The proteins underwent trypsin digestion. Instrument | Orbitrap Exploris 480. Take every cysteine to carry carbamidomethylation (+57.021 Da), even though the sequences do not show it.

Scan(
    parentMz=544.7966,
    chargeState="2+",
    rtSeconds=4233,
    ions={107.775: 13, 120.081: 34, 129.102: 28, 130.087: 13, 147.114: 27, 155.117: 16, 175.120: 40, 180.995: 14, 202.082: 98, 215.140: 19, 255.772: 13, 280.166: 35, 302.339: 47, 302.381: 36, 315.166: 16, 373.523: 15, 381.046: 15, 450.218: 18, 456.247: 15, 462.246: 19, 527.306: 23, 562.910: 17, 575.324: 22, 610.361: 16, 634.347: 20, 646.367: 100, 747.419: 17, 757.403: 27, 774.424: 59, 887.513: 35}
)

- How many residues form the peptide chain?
  9 amino acid residues.

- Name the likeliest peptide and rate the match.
  SNLQAITWR, probability 99%

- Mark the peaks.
  175.120	y(1)+
202.082	b(2)+
215.140	internal-IT
315.166	b(3)+
462.246	y(3)+
575.324	y(4)+
646.367	y(5)+
757.403	y(6)-NH3+
774.424	y(6)+
887.513	y(7)+

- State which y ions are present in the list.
  y1, y3, y4, y5, y6 and y7.

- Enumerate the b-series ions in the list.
  b2 and b3.

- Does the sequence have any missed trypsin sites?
  It has none.

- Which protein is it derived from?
  tRNA-splicing endonuclease subunit SEN54 (SEN54, Q02825), residues 214 to 222.